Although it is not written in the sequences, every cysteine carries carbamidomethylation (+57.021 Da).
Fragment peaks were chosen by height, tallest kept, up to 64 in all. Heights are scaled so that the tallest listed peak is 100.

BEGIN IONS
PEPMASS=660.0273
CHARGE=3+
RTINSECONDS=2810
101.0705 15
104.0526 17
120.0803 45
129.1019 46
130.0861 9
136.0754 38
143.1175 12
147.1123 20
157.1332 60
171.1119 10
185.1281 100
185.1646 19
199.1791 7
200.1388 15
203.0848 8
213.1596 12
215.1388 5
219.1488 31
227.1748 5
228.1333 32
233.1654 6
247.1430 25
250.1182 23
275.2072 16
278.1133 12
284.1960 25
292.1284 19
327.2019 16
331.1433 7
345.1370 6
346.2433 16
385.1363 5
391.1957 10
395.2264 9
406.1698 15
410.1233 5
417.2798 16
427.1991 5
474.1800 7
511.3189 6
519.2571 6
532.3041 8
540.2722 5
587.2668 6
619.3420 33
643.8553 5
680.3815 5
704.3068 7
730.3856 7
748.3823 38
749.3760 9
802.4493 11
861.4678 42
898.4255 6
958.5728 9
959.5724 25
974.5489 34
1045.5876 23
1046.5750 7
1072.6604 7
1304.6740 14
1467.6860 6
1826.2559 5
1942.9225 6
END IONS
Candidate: IAVLNYQMALLESDAAKK
P(correct): 99%
Lower-ranked matches: none
PTMs: none
Molecular formula: C88H148N22O27S
Monoisotopic mass: 1977.0605 Da
Mass error: -0.2 ppm
Explained intensity: 76%
Backbone bonds with an ion: 15 of 17
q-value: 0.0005
Order not shown by the fragments: I1-A2, L4-N5
Peak labels:
- y(1), 147.1123
- y(2), 275.2072
- y(3), 346.2433
- y(4), 417.2798
- y(5), 532.3041
- y(6), 619.3420
- y(7), 748.3823
- y(8), 861.4678
- y(9), 974.5489
- y(10), 1045.5876
- y(12), 1304.6740
- b(2), 185.1281
- b(3), 284.1960
- b(5), 511.3189
- b(7), 802.4493
- y(1)-H2O, 129.1019
- y(1)-NH3, 130.0861
- a(2), 157.1332
- internal AV-CO, 143.1175
- internal AV, 171.1119
- internal VL-CO, 185.1646
- internal LL-CO, 199.1791
- internal AK, 200.1388
- internal MA, 203.0848
- internal VL, 213.1596
- internal LL, 227.1748
- internal LN, 228.1333
- internal NY-CO, 250.1182
- internal NY, 278.1133
- internal YQ, 292.1284
- internal VLN, 327.2019
- internal QMA, 331.1433
- internal SDAA, 345.1370
- internal LNY, 391.1957
- internal NYQ, 406.1698
- internal LNYQ, 519.2571
- Q immonium, 101.0705
- M immonium, 104.0526
- Y immonium, 136.0754

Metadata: Digestion protease: trypsin. Measured on LTQ Orbitrap Velos (HCD).